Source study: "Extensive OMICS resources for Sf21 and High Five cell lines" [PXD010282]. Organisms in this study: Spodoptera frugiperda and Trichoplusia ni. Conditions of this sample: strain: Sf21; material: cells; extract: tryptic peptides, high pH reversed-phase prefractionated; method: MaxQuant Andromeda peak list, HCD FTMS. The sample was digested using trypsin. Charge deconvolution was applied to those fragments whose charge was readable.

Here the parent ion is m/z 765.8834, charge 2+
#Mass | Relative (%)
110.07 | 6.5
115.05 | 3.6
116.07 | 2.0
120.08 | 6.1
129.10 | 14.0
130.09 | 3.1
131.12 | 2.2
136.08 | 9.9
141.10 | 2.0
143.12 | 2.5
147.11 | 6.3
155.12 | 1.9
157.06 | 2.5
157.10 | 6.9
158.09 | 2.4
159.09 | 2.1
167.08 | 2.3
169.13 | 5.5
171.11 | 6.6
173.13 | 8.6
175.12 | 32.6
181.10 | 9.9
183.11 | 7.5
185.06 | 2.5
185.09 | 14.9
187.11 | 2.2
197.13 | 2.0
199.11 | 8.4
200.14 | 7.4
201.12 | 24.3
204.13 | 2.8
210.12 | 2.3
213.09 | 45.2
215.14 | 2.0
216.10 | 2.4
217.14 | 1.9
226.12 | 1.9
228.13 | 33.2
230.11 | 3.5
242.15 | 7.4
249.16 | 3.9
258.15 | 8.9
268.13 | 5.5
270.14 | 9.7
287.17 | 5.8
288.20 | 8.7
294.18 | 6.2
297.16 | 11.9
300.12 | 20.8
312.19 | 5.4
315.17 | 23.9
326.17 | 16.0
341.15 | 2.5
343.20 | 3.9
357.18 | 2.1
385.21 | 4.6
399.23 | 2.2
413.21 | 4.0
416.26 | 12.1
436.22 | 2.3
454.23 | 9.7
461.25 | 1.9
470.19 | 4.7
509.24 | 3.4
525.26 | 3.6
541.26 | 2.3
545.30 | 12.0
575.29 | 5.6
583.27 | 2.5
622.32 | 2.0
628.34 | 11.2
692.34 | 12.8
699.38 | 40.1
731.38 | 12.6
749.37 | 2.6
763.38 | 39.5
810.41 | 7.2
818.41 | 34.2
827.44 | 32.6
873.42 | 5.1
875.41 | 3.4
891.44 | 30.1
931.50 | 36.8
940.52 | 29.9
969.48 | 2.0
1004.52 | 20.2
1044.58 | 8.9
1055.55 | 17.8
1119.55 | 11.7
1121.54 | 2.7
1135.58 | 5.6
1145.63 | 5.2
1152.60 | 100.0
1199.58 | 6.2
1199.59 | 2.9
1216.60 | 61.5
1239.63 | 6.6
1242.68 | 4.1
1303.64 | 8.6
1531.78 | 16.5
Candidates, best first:
1. GGLSPDLQAM(+15.99)EQIR (confident)
Modifications: oxidation on M10 | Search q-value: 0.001 | Specificity: one end was not made by the enzyme | Order taken from the database: none
Fragment ions: 115.05 [b2], 158.09 [y1-NH3], 175.12 [y1], 200.14 [a3], 210.12 [b3-H2O], 228.13 [b3], 258.15 [GLS internal], 287.17 [a4], 288.20 [y2], 297.16 [b4-H2O], 300.12 [SPD internal], 315.17 [b4], 326.17 [PDL internal], 357.18 [DLQ internal], 399.23 [y3-NH3], 413.21 [LSPD internal], 416.26 [y3], 454.23 [PDLQ internal], 509.24 [b6-H2O], 525.26 [PDLQA internal], 545.30 [y4], 622.32 [b7-H2O], 628.34 [y5-CH4SO], 692.34 [y5], 699.38 [y6-CH4SO], 763.38 [y6], 827.44 [y7-CH4SO], 873.42 [y7-H2O], 891.44 [y7], 940.52 [y8-CH4SO], 1004.52 [y8], 1055.55 [y9-CH4SO], 1119.55 [y9], 1152.60 [y10-CH4SO], 1199.58 [y10-NH3], 1216.60 [y10], 1239.63 [y11-CH4SO], 1303.64 [y11]